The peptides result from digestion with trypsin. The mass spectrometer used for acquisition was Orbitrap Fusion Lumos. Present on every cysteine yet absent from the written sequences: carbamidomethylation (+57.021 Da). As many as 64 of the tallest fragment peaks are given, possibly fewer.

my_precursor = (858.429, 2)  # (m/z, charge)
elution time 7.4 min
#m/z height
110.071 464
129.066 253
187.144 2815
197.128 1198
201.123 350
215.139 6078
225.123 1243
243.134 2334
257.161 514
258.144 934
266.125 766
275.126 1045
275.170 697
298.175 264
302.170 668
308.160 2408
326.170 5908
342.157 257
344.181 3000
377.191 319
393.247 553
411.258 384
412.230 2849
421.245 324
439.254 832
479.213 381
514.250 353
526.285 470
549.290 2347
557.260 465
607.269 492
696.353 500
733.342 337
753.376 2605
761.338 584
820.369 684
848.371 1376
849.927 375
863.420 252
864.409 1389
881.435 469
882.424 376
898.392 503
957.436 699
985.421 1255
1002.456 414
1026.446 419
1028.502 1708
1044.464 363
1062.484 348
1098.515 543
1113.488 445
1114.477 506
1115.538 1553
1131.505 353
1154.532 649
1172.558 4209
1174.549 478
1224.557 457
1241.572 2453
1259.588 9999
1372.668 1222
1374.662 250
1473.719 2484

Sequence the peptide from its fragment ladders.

Neutral precursor mass: 1714.843 Da, from m/z 858.429 at charge 2+.

Starting from water plus a proton (19.018), the y series reads from the C-terminus:
y2 275.170: +256.152 = maybe K + Q; order not shown
y3 412.230: +137.060 = H
y4 549.290: +137.060 = H
y5 696.353: +147.063 = F
y6 753.376: +57.023 = G
y7 881.435: +128.059 = Q
y8 1028.502: +147.067 = F
y9 1115.538: +87.036 = S
y10 1172.558: +57.020 = G
y11 1259.588: +87.030 = S
y12 1372.668: +113.080 = L/I
y13 1473.719: +101.051 = T
Beyond the last y ion, up to the whole peptide (MH+): 242.13 = maybe E + L/I, or K + N; order not shown

b series | from N-terminus | start H+ (1.007):
b2 243.134: +242.127 = maybe E + L/I, or K + N; order not shown
b3 344.181: +101.047 = T

Partial sequence: [242.127 Da]TLSGSFQGFHH[256.152 Da]. L is written for L/I.

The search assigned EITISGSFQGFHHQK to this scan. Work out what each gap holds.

EI accounts for the 242.127 gap (calc. 242.127).
QK accounts for the 256.152 gap (calc. 256.154).
Peptide mass: 1714.843 Da (calculated).

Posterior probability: 0.99
Fragment ions:
mz,ion
110.071,imm(H)
201.123,IS internal
215.139,a2
225.123,b2-18
243.134,b2
257.161,y2-18
258.144,y2-17
266.125,HQ internal
275.126,HH internal
275.170,y2
302.170,TIS internal
326.170,b3-18
342.157,GFH internal
344.181,b3
412.230,y3
439.254,b4-18
479.213,GFHH internal
526.285,b5-18
549.290,y4
696.353,y5
753.376,y6
864.409,y7-17
881.435,y7
1028.502,y8
1098.515,y9-17
1115.538,y9
1172.558,y10
1241.572,y11-18
1259.588,y11
1372.668,y12
1473.719,y13